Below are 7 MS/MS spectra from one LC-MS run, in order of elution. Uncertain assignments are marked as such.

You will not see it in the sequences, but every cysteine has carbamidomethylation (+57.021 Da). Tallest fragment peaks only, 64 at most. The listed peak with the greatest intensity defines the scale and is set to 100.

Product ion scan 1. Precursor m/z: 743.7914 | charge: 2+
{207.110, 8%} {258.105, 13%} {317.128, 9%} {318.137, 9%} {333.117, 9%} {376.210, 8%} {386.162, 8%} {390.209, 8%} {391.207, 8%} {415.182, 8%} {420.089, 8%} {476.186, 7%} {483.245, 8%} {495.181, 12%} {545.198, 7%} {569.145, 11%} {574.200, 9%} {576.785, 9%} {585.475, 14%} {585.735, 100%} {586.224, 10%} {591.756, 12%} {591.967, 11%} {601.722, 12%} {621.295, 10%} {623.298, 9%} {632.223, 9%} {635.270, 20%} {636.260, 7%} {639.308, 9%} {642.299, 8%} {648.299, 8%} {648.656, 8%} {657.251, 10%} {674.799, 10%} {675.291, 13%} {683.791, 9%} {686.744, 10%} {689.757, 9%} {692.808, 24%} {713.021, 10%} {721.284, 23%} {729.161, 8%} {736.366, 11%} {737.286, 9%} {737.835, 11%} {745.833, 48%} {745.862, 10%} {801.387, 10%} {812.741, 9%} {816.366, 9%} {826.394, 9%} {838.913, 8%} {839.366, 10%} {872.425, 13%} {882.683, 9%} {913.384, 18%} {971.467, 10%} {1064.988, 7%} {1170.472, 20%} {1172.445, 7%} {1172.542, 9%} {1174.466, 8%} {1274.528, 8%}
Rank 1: GCVPCNCNSFGSK (probable, 90%)
Modifications: only the fixed ones | Chemical formula: C58H91N19O21S3 | Residues whose order the peaks leave open: G1-C2, P4-C5, N6-C7, N8-K13
Peak identities:
y10++ 585.735
y11++ 635.270
y10 1170.472
y8 913.384
y6-H2O 621.295
b5 574.200
b3 317.128
y6 639.308

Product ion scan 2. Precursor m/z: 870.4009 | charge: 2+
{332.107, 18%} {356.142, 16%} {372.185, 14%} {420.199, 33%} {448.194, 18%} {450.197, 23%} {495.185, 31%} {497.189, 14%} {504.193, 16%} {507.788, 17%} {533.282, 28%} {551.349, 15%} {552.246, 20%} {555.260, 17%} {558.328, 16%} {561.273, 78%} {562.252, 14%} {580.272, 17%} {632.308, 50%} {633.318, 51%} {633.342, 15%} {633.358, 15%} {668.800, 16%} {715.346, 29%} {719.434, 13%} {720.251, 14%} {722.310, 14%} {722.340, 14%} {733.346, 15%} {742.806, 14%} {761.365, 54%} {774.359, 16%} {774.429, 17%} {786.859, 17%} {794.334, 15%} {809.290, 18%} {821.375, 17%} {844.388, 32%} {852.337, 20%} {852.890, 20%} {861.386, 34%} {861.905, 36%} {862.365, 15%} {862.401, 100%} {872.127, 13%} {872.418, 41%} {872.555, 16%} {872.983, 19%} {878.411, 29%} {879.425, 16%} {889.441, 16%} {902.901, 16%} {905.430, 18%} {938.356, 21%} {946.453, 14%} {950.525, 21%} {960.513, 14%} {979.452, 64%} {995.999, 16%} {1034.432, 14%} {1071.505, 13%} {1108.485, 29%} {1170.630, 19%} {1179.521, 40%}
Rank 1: [Gln->pyro-Glu]-QAQHLAETGSNMNDLK (probable, 90%)
Modifications: cyclisation to pyroglutamate on the N-terminus | Chemical formula: C71H114N22O27S | Residues whose order the peaks leave open: Q1-Q3, S10-K16
Peak identities:
b8 862.401
b5 561.273
y9 979.452
b7 761.365
b6 632.308
y11 1179.521
precursor-NH3++ 861.905
precursor-H2O++ 861.386
a4 420.199
b8-H2O 844.388
y10 1108.485
y13++ 715.346
y8 878.411
a5 533.282
b11-NH3++ 552.246
b4 448.194
y7 821.375

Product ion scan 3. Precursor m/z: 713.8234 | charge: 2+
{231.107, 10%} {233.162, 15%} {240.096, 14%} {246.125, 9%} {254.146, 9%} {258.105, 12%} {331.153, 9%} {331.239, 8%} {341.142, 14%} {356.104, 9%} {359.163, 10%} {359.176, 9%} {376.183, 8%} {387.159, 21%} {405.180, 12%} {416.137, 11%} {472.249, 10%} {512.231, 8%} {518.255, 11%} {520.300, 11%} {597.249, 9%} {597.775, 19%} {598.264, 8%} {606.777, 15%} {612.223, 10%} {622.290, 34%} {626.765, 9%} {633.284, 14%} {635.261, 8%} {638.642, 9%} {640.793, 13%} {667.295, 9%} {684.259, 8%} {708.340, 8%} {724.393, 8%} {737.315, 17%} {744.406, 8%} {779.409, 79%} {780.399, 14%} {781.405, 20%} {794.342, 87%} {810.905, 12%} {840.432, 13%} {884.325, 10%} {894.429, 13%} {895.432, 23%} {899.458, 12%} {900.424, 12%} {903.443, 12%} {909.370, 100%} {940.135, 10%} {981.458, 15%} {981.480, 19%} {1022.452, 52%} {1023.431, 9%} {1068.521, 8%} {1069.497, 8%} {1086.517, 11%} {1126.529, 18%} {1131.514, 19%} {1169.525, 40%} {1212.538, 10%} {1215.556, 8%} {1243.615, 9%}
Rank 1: DVSGSSDPYCLVK (probable, 90%)
Modifications: only the fixed ones | Chemical formula: C60H95N15O23S | Residues whose order the peaks leave open: D1-V2, S3-G4, P8-K13
Peak identities:
y6 779.409
y11-H2O++ 597.775
y8 981.480
y11++ 606.777
b4-H2O 341.142
y7 894.429
y11 1212.538
b4 359.163
y11-NH3++ 598.264
y9 1068.521

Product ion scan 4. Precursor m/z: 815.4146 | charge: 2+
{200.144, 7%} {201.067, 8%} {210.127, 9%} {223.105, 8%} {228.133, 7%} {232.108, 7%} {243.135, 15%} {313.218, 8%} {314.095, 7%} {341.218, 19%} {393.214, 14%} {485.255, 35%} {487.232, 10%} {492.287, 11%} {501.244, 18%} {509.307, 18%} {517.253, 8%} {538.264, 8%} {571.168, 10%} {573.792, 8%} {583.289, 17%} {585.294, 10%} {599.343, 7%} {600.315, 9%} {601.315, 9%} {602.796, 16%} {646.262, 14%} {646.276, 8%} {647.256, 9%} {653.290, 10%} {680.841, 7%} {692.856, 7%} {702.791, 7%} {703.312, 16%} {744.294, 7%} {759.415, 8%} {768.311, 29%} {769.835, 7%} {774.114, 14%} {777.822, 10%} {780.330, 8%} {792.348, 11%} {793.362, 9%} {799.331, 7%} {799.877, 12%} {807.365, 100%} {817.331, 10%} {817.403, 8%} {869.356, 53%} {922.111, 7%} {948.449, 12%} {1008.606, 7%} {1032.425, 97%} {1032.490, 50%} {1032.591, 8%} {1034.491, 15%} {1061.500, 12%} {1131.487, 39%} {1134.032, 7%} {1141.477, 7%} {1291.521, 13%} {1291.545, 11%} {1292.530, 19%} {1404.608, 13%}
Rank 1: IEELLPGSSIDAETR (possible, 60%)
Peak identities:
y10 1032.490
b4 485.255
b2 243.135
Probable co-eluting peptide: QVICVYTDDFTDR, charge 2, m/z 816.37; its peaks: b2 228.133, b3 341.218, y4 538.264, b5 600.315, y5 653.290, y6 768.311, y8 1032.425, y10 1291.521, y11 1404.608

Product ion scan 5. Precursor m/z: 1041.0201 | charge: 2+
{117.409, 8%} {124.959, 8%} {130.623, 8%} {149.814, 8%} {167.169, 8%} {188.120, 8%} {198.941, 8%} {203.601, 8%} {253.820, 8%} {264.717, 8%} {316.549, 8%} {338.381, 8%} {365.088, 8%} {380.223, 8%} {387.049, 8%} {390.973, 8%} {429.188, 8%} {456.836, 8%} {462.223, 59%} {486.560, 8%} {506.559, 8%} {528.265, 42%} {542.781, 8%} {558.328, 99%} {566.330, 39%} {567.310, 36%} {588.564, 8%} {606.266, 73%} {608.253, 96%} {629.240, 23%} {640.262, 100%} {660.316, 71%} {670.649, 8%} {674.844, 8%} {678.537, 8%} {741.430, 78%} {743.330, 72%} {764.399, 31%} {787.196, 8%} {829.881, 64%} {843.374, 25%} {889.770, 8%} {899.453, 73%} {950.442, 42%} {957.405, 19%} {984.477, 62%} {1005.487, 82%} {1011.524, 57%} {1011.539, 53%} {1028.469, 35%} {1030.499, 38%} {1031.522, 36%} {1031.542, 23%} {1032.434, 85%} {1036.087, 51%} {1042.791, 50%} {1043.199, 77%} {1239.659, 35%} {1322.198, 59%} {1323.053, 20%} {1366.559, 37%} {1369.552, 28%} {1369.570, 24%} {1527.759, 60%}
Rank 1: LPTDTLQELLDVHAACER (probable, 90%)
Modifications: only the fixed ones | Chemical formula: C88H145N25O31S | Residues whose order the peaks leave open: P2-T5, L6-L9, A14-R18
Peak identities:
y5 606.266
y6 743.330
y17++ 984.477
b9 1011.539
b5 528.265
b11 1239.659
y8 957.405

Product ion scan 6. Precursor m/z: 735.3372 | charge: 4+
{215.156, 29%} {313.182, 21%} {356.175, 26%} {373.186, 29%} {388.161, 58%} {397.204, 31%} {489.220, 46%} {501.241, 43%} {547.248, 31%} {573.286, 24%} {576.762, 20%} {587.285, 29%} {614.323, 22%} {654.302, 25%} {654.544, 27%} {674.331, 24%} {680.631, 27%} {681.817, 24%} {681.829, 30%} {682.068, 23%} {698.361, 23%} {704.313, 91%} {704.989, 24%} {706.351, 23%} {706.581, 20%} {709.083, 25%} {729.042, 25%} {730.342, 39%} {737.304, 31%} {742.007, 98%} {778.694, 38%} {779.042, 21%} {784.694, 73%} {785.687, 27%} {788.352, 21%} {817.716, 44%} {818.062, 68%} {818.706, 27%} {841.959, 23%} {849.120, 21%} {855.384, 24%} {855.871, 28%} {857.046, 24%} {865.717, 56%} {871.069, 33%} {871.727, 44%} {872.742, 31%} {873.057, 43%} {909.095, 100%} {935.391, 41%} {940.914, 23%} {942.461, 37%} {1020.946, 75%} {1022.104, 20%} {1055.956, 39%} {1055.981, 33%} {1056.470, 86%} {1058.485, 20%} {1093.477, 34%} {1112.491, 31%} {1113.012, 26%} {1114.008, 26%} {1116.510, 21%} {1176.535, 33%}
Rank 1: DVLCVQIAGLCHDLGHGPFSHMFDGR (probable, 90%)
Modifications: only the fixed ones | Chemical formula: C127H192N38O37S3 | Residues whose order the peaks leave open: G9-L10, H12-G17, P18-R26
Peak identities:
y20+++ 742.007
y19+++ 704.313
y21+++ 784.694
CVQ internal 388.161
y22+++ 817.716
y16++ 935.391
y9 1093.477
y23+++ 871.069
y19++ 1055.981
y21++ 1176.535
y20++ 1112.491
y9++ 547.248
b5 587.285
VLC internal 373.186
y18+++ 680.631
y24++++ 681.817
y15++ 855.384
y24++++ iso1 682.068
y25++++ 706.581

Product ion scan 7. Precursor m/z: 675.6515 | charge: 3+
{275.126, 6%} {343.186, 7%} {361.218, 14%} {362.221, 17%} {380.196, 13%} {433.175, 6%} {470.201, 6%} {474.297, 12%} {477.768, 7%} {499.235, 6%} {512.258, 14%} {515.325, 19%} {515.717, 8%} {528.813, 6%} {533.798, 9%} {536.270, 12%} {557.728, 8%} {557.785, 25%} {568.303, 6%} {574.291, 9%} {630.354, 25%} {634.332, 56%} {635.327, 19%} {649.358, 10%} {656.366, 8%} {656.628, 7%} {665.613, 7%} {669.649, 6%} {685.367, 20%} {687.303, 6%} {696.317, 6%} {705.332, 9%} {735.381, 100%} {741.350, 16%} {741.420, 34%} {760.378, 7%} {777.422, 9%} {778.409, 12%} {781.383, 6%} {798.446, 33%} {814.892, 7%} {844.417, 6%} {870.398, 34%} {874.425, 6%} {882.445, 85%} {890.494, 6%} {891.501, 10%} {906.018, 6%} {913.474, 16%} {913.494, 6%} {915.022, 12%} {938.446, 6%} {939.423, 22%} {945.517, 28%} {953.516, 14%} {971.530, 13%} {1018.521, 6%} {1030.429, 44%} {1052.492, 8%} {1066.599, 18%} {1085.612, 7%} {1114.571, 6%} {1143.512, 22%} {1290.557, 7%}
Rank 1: LEHVDFECLFTCLSVR (confident, 99%)
Modifications: only the fixed ones | Chemical formula: C89H137N23O27S2 | Residues whose order the peaks leave open: L1-H3, V4-F6, S14-R16
Peak identities:
y6 735.381
y7 882.445
y5 634.332
b8 1030.429
b7 870.398
b9 1143.512
b6 741.350
y3 361.218
b3 380.196
y4 474.297
b8++ 515.717
b11-H2O++ 687.303
precursor-H2O+++ 669.649
b11++ 696.317

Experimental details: The origin of the sample is Homo sapiens. Conditions of this sample: material: esophagogastric junction tissue. Cleavage enzyme: trypsin. MS/MS acquired on autoflex.